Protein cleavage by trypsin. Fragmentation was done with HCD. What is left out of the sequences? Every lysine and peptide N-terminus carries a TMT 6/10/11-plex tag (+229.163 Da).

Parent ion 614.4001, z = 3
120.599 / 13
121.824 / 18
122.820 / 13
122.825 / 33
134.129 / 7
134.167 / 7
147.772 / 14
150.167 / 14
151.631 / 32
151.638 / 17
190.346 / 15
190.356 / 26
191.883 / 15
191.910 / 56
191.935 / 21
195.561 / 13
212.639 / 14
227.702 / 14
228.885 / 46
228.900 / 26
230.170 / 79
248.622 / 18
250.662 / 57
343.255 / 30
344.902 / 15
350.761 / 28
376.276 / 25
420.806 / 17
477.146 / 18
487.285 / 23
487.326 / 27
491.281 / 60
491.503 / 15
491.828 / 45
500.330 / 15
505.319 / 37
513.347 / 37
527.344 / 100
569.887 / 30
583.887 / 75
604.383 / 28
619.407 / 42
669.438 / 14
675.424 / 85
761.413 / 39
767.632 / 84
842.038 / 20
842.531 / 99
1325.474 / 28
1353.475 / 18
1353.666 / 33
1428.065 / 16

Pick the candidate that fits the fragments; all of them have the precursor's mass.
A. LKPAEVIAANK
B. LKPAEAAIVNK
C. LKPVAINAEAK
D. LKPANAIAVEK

D - LKPANAIAVEK. Matched b and y ion counts: 3 for A, 3 for B, 3 for C and 10 for D.

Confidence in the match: high, 99%
Assignments: 376.276: y1 +K, 505.319: y2 +E, 604.383: y3 +V, 675.424: y4 +A, 343.255: b1 +L, 350.761: b2^2 +K, 491.828: b5^2 +PAN, 527.344: b6^2 +A, 583.887: b7^2 +I, 619.407: b8^2 +A, 230.170: intact tag